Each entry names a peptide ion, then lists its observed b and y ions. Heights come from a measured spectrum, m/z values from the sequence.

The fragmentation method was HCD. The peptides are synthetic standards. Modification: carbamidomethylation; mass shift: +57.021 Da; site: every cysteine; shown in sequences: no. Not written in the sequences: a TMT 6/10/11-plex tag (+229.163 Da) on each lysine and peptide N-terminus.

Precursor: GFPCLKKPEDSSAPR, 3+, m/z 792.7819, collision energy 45
175.119 330 y1
272.172 230 y2
287.192 579 b1
343.209 80 y3
430.241 70 y4
434.260 360 b2
517.273 999 y5
531.313 20 b3
581.346 40 b6(2+)
608.330 20 y9(2+)
632.300 150 y6
691.344 130 b4
759.975 10 b7(2+)
761.342 20 y7
786.959 20 y10(2+)
804.428 70 b5
843.501 20 y11(2+)
858.395 290 y8
930.536 70 b10(2+)
972.043 20 y13(2+)
1101.613 10 b14(2+)
1161.685 50 b6
1215.653 50 y9

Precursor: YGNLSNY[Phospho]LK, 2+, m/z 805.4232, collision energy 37
376.276 999 y1
393.234 579 b1
450.255 290 b2
489.360 280 y2
564.298 659 b3
677.382 300 b4
732.389 120 y3
764.414 180 b5
846.432 140 y4
878.457 220 b6
933.464 230 y5
1046.548 80 y6
1121.487 100 b7
1160.591 40 y7
1217.613 120 y8
1234.571 70 b8

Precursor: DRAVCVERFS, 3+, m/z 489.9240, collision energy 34
106.050 352 y1
251.153 788 b2(2+)
253.118 324 y2
286.671 155 b3(2+)
319.169 56 y5(2+)
336.206 141 b4(2+)
345.197 464 b1
399.184 127 y6(2+)
409.219 408 y3
416.221 535 b5(2+)
465.755 619 b6(2+)
530.276 999 b7(2+)
538.262 647 y4
562.287 408 y9(2+)
637.330 563 y5
797.361 732 y6
896.429 98 y7
967.467 98 y8
1059.545 42 b7

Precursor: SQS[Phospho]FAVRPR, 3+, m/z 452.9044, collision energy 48
175.119 949 y1
214.640 30 y3(2+)
264.174 80 y4(2+)
272.172 999 y2
299.693 90 y5(2+)
373.227 50 y6(2+)
428.273 20 y3
445.261 819 b2
598.378 70 y5
745.447 20 y6

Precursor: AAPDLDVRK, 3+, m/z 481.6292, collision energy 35
266.692 20 y2(2+)
301.207 90 b1
316.226 999 y3(2+)
372.244 150 b2
376.276 140 y1
430.282 160 y5(2+)
536.322 40 y7(2+)
571.840 30 y8(2+)
584.324 220 b4
697.408 30 b5
812.435 290 b6